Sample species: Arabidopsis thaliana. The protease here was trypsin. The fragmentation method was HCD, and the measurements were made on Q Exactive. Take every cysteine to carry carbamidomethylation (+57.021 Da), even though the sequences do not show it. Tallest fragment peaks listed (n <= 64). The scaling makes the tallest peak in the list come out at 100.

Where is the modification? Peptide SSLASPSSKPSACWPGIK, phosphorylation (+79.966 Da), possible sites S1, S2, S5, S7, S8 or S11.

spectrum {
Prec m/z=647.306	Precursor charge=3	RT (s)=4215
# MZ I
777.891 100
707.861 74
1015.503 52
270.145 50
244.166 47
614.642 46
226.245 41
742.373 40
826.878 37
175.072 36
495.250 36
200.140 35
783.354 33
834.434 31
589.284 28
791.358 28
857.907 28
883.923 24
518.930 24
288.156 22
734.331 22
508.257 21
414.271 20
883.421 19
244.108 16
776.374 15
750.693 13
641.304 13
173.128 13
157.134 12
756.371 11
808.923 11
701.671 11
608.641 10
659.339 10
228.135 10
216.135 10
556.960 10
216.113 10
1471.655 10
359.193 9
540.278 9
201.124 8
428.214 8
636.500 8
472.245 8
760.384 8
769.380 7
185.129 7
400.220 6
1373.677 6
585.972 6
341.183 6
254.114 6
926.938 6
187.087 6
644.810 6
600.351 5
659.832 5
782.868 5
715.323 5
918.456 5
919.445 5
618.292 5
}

Supporting ion data: y12++ at 659.339 and y13++ at 707.861. Fit: S5, not S7. Agreement with b2 at 175.072, y14++ at 791.358 and y15++ at 826.878 is found for S5 but not for S2. With the modification on S5 there is a fit to y12++ at 659.339 and y13++ at 707.861; with it on S8 there is not. Position of the modification: S5. Written out: SSLAS(ph)PSSKPSACWPGIK.

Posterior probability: 0.98
Ions assigned: 414.271: y4; 600.351: y5; 760.384: y6; 918.456: y8; 1015.503: y9; 508.257: y9++; 659.339: y12++; 707.861: y13++; 791.358: y14++; 826.878: y15++; 883.421: y16++; 589.284: y16+++; 926.938: y17++; 618.292: y17+++; 175.072: b2; 288.156: b3; 359.193: b4; 742.373: y14-H3PO4++; 777.891: y15-H3PO4++; 834.434: y16-H3PO4++; 270.145: b3-H2O; 341.183: b4-H2O; 428.214: b5-H3PO4; 614.642: precursor-H3PO4+++; 641.304: precursor-H2O+++; 157.134: internal LA-CO; 173.128: internal SL-CO; 185.129: internal LA; 201.124: internal SL; 216.135: internal SK; 400.220: internal PSSK; 883.923: y16++ iso1